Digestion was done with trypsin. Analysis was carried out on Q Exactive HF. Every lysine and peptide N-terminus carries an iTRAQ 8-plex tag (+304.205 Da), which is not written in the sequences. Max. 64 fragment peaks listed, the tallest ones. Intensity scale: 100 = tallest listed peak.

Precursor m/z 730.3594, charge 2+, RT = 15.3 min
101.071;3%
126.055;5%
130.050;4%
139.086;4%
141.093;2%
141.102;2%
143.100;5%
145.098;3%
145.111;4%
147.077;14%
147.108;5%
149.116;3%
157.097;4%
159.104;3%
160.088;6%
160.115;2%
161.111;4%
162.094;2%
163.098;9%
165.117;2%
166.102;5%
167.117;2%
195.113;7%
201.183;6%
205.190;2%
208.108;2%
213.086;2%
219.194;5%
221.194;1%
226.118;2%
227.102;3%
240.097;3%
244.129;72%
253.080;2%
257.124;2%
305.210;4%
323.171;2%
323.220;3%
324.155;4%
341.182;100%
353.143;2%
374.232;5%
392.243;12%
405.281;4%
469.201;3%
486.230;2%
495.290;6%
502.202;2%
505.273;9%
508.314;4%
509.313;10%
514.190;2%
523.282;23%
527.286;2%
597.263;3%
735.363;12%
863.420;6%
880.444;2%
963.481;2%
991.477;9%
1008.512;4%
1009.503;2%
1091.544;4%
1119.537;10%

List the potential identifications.
SMPDQQQPPQ
Est. probability: 99%

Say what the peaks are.
y3 341.182; y2 244.129; b2 523.282; y1 147.077; b4 735.363; b1 392.243; b7 1119.537; b6 991.477; b2-18 505.273; internal PP 195.113; b5 863.420; a2 495.290; y1-17 130.050; intact tag 305.210; a7 1091.544; y3-17 324.155; imm Q 101.071; internal PDQQQ 597.263; y2-17 227.102; internal PDQQ 469.201; internal QQ 257.124; y3-18 323.171; internal PD 213.086; a6 963.481; internal PP-28 167.117; y2-18 226.118

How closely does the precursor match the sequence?
The calculated m/z comes out at 730.3613, for an error of -2.6 ppm.

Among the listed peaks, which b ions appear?
b1, b2, b4, b5, b6 and b7.

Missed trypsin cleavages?
No site was missed.